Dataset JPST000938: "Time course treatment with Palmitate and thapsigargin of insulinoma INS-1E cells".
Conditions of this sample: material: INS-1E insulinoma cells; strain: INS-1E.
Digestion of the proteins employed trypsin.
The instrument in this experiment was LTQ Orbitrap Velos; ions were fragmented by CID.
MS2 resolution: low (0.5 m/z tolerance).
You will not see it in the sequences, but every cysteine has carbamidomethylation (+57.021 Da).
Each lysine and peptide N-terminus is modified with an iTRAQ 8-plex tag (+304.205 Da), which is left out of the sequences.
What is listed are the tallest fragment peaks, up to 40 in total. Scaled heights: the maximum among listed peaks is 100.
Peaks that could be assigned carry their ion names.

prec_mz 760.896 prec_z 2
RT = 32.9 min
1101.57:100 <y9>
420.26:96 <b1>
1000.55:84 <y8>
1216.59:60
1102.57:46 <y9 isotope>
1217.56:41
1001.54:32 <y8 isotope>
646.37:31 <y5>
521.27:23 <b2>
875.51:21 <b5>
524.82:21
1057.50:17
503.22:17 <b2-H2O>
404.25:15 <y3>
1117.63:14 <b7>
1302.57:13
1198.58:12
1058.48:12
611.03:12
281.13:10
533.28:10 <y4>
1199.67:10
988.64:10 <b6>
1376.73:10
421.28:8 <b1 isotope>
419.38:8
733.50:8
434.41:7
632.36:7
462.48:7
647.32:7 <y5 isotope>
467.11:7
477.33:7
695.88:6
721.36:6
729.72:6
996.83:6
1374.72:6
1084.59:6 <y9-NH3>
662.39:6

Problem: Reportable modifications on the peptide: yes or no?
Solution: No reportable modification.

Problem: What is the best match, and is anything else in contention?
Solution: DTPQELEQTR
Certainty: 99%

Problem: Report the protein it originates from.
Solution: Cullin 2 (Cul2, D4A0H4, Rattus norvegicus), residues 660 to 669.

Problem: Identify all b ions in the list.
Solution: b1, b2, b5, b6 and b7.